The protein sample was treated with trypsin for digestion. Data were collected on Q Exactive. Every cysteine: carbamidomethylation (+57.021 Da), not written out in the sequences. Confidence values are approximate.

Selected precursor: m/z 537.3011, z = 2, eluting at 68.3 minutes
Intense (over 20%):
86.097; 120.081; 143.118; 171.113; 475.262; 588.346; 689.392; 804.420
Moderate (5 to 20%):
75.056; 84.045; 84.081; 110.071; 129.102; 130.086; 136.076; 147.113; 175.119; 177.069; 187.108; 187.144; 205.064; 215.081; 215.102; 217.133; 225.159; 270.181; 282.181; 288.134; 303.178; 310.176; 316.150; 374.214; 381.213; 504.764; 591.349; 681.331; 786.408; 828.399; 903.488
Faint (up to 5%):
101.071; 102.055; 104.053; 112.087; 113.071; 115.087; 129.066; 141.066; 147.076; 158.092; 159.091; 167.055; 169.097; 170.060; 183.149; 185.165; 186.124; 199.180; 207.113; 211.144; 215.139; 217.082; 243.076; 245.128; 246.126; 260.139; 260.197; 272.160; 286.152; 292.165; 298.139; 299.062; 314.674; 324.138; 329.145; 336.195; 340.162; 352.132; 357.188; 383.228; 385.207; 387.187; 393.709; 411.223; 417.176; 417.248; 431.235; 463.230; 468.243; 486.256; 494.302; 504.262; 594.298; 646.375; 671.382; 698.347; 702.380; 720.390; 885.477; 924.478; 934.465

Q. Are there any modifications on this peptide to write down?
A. None to report.

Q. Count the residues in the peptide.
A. A total of 10 residues.

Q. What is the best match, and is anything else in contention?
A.
  GIVDTLTAQR | 99%

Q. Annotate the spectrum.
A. 84.045 -> imm(Q-NH3); 86.097 -> imm(L/I); 101.071 -> imm(Q); 112.087 -> imm(R-NH3); 143.118 -> a2+; 158.092 -> y1-NH3+; 171.113 -> b2+; 175.119 -> y1+; 187.108 -> VD-CO internal; 187.144 -> TL-CO internal; 215.102 -> VD internal; 215.139 -> TL internal; 217.082 -> DT internal; 270.181 -> b3+; 286.152 -> y2-NH3+; 298.139 -> VDT-H2O internal; 303.178 -> y2+; 316.150 -> VDT internal; 336.195 -> y6-H2O++; 357.188 -> y3-NH3+; 374.214 -> y3+; 385.207 -> b4+; 393.709 -> y7-H2O++; 468.243 -> b5-H2O+; 475.262 -> y4+; 486.256 -> b5+; 588.346 -> y5+; 671.382 -> y6-H2O+; 689.392 -> y6+; 786.408 -> y7-H2O+; 804.420 -> y7+; 885.477 -> y8-H2O+; 903.488 -> y8+
Looks chimeric with: M[Oxidation]GFEPLAYK (2+, m/z 536.26): 147.113 -> y1+; 205.064 -> b2+; 310.176 -> y2+; 352.132 -> b3+; 381.213 -> y3+; 591.349 -> y5+; 720.390 -> y6+; 924.478 -> y8+